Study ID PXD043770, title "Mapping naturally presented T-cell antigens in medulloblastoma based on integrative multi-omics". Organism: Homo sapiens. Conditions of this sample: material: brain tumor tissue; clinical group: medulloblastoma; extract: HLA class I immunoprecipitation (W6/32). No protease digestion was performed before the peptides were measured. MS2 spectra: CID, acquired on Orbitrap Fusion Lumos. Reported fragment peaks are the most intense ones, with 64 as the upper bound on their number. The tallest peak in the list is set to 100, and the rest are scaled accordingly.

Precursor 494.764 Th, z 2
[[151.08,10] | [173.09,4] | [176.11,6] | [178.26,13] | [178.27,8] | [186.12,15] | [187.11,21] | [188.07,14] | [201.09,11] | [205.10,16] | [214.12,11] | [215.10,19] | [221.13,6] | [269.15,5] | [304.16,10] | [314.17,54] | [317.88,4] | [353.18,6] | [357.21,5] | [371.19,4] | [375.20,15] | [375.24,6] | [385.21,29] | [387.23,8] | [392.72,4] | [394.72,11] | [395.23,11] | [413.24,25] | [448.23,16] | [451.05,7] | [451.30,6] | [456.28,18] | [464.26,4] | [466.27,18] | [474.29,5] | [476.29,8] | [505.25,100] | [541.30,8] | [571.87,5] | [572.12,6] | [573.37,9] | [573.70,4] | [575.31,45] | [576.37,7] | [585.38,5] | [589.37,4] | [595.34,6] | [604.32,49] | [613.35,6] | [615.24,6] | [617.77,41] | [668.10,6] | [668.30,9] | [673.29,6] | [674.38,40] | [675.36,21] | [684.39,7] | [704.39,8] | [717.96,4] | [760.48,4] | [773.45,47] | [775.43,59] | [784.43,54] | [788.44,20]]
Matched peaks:
205.10,y(1)
448.23,y(3)
505.25,y(4)
604.32,y(5)
675.36,y(6)
788.44,y(7)
394.72,y(7)(2+)
201.09,b(2)
314.17,b(3)
385.21,b(4)
541.30,b(6)
784.43,b(8)
392.72,b(8)(2+)
466.27,b(5)-H2O
173.09,a(2)
357.21,a(4)
395.23,y(7)(2+) iso1
Top hit: AELAVGSRW
Certainty: 0.99
Other possibilities: none found
PTMs: none
Elemental formula: C44H69N13O13
Theoretical neutral mass: 987.5138 Da
Protein: Calcium uptake protein 1, mitochondrial (MICU1, Q9BPX6)
Species: Homo sapiens
Order taken from the database: A1-E2, S7-R8
Likely interfering peptide: DVVVSLAER, 2+, precursor 494.28. Ions: b(2) 215.10, y(2) 304.16, y(3) 375.20, b(4) 413.24, y(5) 575.31, b(6) 613.35, y(6) 674.38, b(7) 684.39, y(7) 773.45